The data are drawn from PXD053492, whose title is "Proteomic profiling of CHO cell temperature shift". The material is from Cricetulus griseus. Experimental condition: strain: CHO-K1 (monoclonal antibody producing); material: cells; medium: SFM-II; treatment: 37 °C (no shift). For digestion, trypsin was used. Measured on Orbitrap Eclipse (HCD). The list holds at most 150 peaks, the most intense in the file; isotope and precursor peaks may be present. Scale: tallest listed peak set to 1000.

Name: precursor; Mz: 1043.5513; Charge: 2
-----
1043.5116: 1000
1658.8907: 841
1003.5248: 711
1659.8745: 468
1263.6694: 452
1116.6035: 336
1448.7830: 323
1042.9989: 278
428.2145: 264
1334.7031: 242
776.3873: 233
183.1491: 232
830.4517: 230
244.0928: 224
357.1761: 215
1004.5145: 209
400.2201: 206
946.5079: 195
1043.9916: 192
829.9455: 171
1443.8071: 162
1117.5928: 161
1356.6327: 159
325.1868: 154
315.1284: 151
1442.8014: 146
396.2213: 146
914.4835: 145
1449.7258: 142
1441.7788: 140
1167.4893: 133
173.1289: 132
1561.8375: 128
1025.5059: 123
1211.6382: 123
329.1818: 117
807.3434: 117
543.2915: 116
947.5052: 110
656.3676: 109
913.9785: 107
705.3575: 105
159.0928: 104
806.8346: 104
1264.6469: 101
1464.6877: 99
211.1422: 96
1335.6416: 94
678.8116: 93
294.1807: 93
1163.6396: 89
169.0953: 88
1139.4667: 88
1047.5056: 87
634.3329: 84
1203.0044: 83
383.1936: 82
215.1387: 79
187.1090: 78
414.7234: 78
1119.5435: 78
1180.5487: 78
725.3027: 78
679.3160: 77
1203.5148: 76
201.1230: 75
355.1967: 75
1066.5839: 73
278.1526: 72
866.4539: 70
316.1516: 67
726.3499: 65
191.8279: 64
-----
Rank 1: AGDLAPINAFIGGLAAQEVMK
Match confidence: 0.99
Modified residues: none
Monoisotopic mass: 2085.0929 Da
Intensity explained: 46%
Bonds covered: 13 of 20
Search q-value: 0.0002
Protein match: Ubiquitin-like modifier-activating enzyme 1 (Uba1, G3IBG3)
Residues: 391-411
Organism: Cricetulus griseus
Peptide ends: one end was not made by the enzyme
Assigned peaks: AP internal at 169.0953, PI-CO internal at 183.1491, PI internal at 211.1422, b3 at 244.0928, y2 at 278.1526, PIN internal at 325.1868, a4 at 329.1818, b4 at 357.1761, APIN internal at 396.2213, a5 at 400.2201, b5 at 428.2145, PINAF internal at 543.2915, y5 at 634.3329, y6 at 705.3575, y7 at 776.3873, y16^2 at 829.9455, y16^2 iso1 at 830.4517, y9 at 946.5079, y9 iso1 at 947.5052, y10 at 1003.5248, y11 at 1116.6035, y12 at 1263.6694, y13 at 1334.7031, y15 at 1561.8375, y16 at 1658.8907